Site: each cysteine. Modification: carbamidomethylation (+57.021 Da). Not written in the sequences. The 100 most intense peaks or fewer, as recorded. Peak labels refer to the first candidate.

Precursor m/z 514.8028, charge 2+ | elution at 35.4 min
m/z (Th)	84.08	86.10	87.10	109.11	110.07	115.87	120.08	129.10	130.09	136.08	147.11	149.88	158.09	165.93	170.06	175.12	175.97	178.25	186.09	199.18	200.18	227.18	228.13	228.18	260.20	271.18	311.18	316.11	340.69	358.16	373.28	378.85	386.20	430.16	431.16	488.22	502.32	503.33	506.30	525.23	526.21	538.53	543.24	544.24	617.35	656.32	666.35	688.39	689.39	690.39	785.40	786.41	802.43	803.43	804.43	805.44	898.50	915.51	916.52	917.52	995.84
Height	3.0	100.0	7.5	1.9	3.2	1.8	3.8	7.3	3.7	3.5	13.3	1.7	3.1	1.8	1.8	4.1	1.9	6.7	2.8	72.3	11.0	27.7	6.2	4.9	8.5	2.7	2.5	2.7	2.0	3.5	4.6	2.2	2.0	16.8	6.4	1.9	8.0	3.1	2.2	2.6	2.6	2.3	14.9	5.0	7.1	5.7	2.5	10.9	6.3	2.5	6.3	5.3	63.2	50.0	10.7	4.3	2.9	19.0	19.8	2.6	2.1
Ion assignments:
147.11,y1 +K
260.20,y2 +I
373.28,y3 +I
502.32,y4 +E
617.35,y5 +D
688.39,y6 +A
802.43,y7 +N
915.51,y8 +L
227.18,b2 +IL
656.32,b6
129.10,y1-H2O
130.09,y1-NH3
785.40,y7-NH3
898.50,y8-NH3
199.18,a2
158.09,internal NA-CO
186.09,internal NA
228.13,internal LN
316.11,internal ADE
358.16,internal DEI
430.16,internal NADE
84.08,imm(K-NH3)
86.10,imm(L/I)
87.10,imm(L/I) isotope
200.18,a2 isotope
228.18,b2 isotope
431.16,internal NADE isotope
503.33,y4 isotope
689.39,y6 isotope
690.39,y6 2nd isotope
786.41,y7-NH3 isotope
803.43,y7 isotope
804.43,y7 2nd isotope
805.44,y7 3rd isotope
916.52,y8 isotope
917.52,y8 2nd isotope
What it could be: {"ILNADEIIK": 0.99}
Modifications: none
Error: -0.3 ppm
Share of listed intensity explained: 87%
Bond coverage: 8 of 8
Neutral mass: 1027.591 Da

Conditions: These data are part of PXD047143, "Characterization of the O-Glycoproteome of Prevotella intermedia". The sample under study is from Prevotella intermedia ATCC 25611 = DSM 20706. The sample: strain: ATCC 25611. Protease used: trypsin. Which instrument? Orbitrap Fusion Lumos.